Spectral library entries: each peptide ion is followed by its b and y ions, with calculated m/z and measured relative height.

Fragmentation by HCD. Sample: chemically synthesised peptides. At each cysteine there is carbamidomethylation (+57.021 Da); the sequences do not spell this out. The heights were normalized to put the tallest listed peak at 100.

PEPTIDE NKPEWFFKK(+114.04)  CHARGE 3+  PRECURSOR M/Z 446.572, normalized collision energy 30
243.145 <55> <b(2)>; 261.156 <51> <y(1)>; 268.663 <6> <y(3)²⁺>;
328.164 <13> <b(5)²⁺>; 342.197 <6> <y(4)²⁺>; 389.251 <43> <y(2)>;
469.241 <76> <b(4)>; 536.319 <100> <y(3)>; 539.279 <9> <b(8)²⁺>;
548.285 <25> <y(7)²⁺>; 612.332 <49> <y(8)²⁺>; 655.320 <78> <b(5)>;
683.388 <53> <y(4)>; 802.388 <14> <b(6)>; 869.467 <36> <y(5)>;
949.457 <10> <b(7)>; 998.509 <15> <y(6)>

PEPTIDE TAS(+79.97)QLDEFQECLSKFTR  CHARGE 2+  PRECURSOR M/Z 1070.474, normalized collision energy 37
173.092 <28> <b(2)>; 175.119 <29> <y(1)>; 276.167 <45> <y(2)>;
423.235 <45> <y(3)>; 551.330 <22> <y(4)>; 638.362 <69> <y(5)>;
751.446 <23> <y(6)>; 911.477 <69> <y(7)>; 1040.519 <98> <y(8)>;
1168.578 <100> <y(9)>; 1315.646 <81> <y(10)>; 1444.689 <47> <y(11)>;
1559.716 <48> <y(12)>

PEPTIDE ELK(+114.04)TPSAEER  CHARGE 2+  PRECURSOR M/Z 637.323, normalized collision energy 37
175.119 <18> <y(1)>; 304.162 <14> <y(2)>; 344.667 <2> <y(6)²⁺>;
433.204 <2> <y(3)>; 485.272 <11> <b(3)>; 504.241 <5> <y(4)>;
586.320 <3> <b(4)>; 591.273 <8> <y(5)>; 688.326 <100> <y(6)>;
789.374 <38> <y(7)>; 1031.512 <11> <y(8)>

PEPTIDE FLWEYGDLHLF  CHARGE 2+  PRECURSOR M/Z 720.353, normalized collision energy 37
166.086 <9> <y(1)>; 261.160 <51> <b(2)>; 279.170 <15> <y(2)>;
416.229 <100> <y(3)>; 447.239 <11> <b(3)>; 529.313 <33> <y(4)>;
576.282 <17> <b(4)>; 644.340 <7> <y(5)>; 701.362 <30> <y(6)>;
864.425 <45> <y(7)>; 993.468 <24> <y(8)>; 1179.547 <18> <y(9)>

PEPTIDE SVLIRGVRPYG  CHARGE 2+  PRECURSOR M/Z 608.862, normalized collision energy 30
187.108 <33> <b(2)>; 336.155 <67> <y(3)>; 441.288 <100> <b(8)²⁺>;
648.346 <33> <y(6)>

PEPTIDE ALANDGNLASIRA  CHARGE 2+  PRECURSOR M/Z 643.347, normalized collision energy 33
185.128 <100> <b(2)>; 246.156 <19> <y(2)>; 256.166 <20> <b(3)>;
359.240 <11> <y(3)>; 370.208 <4> <b(4)>; 446.272 <53> <y(4)>;
485.235 <5> <b(5)>; 515.767 <2> <y(10)²⁺>; 517.309 <75> <y(5)>;
630.393 <33> <y(6)>; 656.300 <1> <b(7)>; 744.436 <16> <y(7)>;
769.384 <1> <b(8)>; 801.458 <59> <y(8)>; 916.485 <40> <y(9)>;
1030.528 <47> <y(10)>; 1101.565 <53> <y(11)>

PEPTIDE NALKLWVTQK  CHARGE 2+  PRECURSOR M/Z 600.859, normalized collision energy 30
147.113 <30> <y(1)>; 186.087 <66> <b(2)>; 275.171 <18> <y(2)>;
299.171 <63> <b(3)>; 376.219 <50> <y(3)>; 413.253 <2> <b(7)²⁺>;
427.266 <8> <b(4)>; 451.777 <23> <y(7)²⁺>; 475.287 <23> <y(4)>;
508.319 <42> <y(8)²⁺>; 540.350 <29> <b(5)>; 543.837 <20> <y(9)²⁺>;
661.367 <57> <y(5)>; 726.430 <16> <b(6)>; 774.451 <100> <y(6)>;
825.498 <18> <b(7)>; 902.546 <91> <y(7)>; 926.546 <9> <b(8)>;
1015.630 <36> <y(8)>; 1054.604 <7> <b(9)>

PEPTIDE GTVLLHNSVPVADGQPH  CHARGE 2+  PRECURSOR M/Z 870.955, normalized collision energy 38
156.077 <70> <y(1)>; 159.076 <3> <b(2)>; 253.130 <100> <y(2)>;
258.145 <20> <b(3)>; 371.229 <16> <b(4)>; 438.210 <18> <y(4)>;
484.313 <4> <b(5)>; 553.237 <3> <y(5)>; 621.372 <13> <b(6)>;
624.274 <6> <y(6)>; 735.415 <7> <b(7)>; 820.395 <17> <y(8)>;
822.447 <9> <b(8)>; 919.463 <1> <y(9)>; 921.515 <8> <b(9)>;
1006.495 <2> <y(10)>; 1120.538 <1> <y(11)>; 1257.597 <2> <y(12)>

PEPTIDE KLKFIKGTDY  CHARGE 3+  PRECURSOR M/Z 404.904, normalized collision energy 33
182.081 <100> <y(1)>; 242.186 <30> <b(2)>; 259.178 <2> <b(4)²⁺>;
297.108 <11> <y(2)>; 370.281 <8> <b(3)>; 379.768 <3> <b(6)²⁺>;
408.279 <3> <b(7)²⁺>; 458.803 <6> <b(8)²⁺>; 486.263 <2> <y(8)²⁺>;
516.316 <20> <b(9)²⁺>; 517.350 <9> <b(4)>; 583.272 <16> <y(5)>;
630.434 <12> <b(5)>; 696.356 <5> <y(6)>; 758.529 <3> <b(6)>;
843.425 <3> <y(7)>